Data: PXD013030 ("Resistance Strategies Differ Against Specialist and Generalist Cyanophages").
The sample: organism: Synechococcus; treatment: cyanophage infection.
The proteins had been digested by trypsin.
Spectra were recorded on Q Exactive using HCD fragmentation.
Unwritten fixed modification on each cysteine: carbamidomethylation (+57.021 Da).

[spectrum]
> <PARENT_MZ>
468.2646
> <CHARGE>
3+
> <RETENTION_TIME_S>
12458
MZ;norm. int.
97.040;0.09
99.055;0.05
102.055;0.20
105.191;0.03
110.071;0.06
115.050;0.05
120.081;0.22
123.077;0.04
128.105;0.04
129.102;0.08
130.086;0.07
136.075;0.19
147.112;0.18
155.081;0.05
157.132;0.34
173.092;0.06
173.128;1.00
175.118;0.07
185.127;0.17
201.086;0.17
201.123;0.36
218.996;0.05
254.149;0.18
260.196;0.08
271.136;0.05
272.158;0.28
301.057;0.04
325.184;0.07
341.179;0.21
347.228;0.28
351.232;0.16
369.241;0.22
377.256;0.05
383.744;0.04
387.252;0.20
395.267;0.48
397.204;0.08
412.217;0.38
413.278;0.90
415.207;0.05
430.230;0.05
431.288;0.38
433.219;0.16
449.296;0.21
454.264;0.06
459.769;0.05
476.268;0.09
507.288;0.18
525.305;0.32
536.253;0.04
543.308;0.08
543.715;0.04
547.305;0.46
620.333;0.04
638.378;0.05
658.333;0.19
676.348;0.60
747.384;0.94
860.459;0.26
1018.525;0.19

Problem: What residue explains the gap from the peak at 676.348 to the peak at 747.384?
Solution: A difference of 71.036 is observed; it matches alanine (A), residue mass 71.037.

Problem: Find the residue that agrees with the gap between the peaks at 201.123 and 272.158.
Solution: Gap: 71.035 | Match: alanine (A) | Residue mass: 71.037

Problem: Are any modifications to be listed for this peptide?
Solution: Nope.

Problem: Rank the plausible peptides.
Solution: SLALSALAEAESLK (99%)

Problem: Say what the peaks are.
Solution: 102.06 immonium E, 129.10 y1-H2O+, 130.09 y1-NH3+, 147.11 y1+, 157.13 internal LA-CO, 173.09 internal AE-CO, 173.13 a2+, 185.13 internal LA, 201.09 internal AE, 201.12 b2+, 254.15 b3-H2O+, 260.20 y2+, 272.16 b3+, 347.23 y3+, 454.26 b5-H2O+, 476.27 y4+, 525.31 b6-H2O+, 543.31 b6+, 547.31 y5+, 638.38 b7-H2O+, 658.33 y6-H2O+, 676.35 y6+, 747.38 y7+, 860.46 y8+, 1018.53 y10+